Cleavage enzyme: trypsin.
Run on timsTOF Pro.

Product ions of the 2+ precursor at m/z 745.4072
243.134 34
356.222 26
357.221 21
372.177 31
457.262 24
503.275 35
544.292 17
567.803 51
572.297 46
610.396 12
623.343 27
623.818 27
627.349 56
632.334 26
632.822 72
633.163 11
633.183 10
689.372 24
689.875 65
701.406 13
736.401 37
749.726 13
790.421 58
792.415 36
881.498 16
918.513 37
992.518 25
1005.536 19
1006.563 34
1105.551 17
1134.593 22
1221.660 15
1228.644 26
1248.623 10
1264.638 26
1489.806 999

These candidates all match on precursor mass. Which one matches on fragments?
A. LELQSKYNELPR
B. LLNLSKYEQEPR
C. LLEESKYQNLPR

Answer: C
Series b and y, matched ions: 5 for A, 0 for B and 10 for C.

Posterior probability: 99%
Labelled peaks:
627.349	y5
790.421	y6
918.513	y7
1005.536	y8
503.275	y8 2+
1134.593	y9
567.803	y9 2+
356.222	b3
572.297	b5
1105.551	b9
623.818	y10-NH3 2+
736.401	prec-H2O 2+
1489.806	prec
372.177	int. LEE